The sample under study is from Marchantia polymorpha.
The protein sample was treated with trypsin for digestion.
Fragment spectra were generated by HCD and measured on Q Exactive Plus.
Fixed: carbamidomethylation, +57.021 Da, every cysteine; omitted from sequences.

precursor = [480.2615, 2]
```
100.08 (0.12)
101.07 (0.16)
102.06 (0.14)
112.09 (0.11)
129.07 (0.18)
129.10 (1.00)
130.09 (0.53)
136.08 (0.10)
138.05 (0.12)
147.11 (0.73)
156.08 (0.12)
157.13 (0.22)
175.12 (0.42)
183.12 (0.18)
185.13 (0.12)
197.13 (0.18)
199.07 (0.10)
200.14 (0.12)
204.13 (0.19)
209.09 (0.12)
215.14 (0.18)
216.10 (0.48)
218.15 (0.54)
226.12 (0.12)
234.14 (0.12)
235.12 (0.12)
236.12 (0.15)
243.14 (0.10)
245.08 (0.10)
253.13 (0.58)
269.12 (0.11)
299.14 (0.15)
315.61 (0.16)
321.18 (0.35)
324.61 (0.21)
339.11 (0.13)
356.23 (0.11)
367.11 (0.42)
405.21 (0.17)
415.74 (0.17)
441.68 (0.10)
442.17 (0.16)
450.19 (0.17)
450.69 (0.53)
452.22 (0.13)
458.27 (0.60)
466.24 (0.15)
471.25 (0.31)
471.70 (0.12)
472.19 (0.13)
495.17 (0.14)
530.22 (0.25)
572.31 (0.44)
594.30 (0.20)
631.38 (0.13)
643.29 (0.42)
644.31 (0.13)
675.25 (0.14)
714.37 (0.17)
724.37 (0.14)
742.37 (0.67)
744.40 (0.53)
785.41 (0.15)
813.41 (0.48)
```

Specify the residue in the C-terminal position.
Lysine, written K.

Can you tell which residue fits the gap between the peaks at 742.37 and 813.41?
Peak-to-peak difference 71.04; matches alanine (A), residue mass 71.04.

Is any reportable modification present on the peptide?
None.

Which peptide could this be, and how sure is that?
1. EREDLVAK (prob. 0.95)

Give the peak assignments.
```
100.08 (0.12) [?]
101.07 (0.16) [?]
102.06 (0.14) [a1]
112.09 (0.11) [imm. R-NH3]
129.07 (0.18) [?]
129.10 (1.00) [y1-H2O]
130.09 (0.53) [y1-NH3]
136.08 (0.10) [?]
138.05 (0.12) [?]
147.11 (0.73) [y1]
156.08 (0.12) [?]
157.13 (0.22) [?]
175.12 (0.42) [?]
183.12 (0.18) [?]
185.13 (0.12) [?]
197.13 (0.18) [?]
199.07 (0.10) [?]
200.14 (0.12) [y2-H2O]
204.13 (0.19) [?]
209.09 (0.12) [?]
215.14 (0.18) [?]
216.10 (0.48) [?]
218.15 (0.54) [y2]
226.12 (0.12) [?]
234.14 (0.12) [?]
235.12 (0.12) [?]
236.12 (0.15) [?]
243.14 (0.10) [?]
245.08 (0.10) [?]
253.13 (0.58) [?]
269.12 (0.11) [b2-NH3]
299.14 (0.15) [?]
315.61 (0.16) [?]
321.18 (0.35) [?]
324.61 (0.21) [?]
339.11 (0.13) [?]
356.23 (0.11) [?]
367.11 (0.42) [?]
405.21 (0.17) [?]
415.74 (0.17) [y7^2+]
441.68 (0.10) [?]
442.17 (0.16) [?]
450.19 (0.17) [?]
450.69 (0.53) [?]
452.22 (0.13) [?]
458.27 (0.60) [?]
466.24 (0.15) [?]
471.25 (0.31) [precursor-H2O^2+]
471.70 (0.12) [?]
472.19 (0.13) [?]
495.17 (0.14) [?]
530.22 (0.25) [b4]
572.31 (0.44) [?]
594.30 (0.20) [?]
631.38 (0.13) [?]
643.29 (0.42) [?]
644.31 (0.13) [?]
675.25 (0.14) [?]
714.37 (0.17) [a6]
724.37 (0.14) [b6-H2O]
742.37 (0.67) [b6]
744.40 (0.53) [?]
785.41 (0.15) [a7]
813.41 (0.48) [b7]
```

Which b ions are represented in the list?
b4, b6 and b7.

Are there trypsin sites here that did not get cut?
After R2; 1 in total.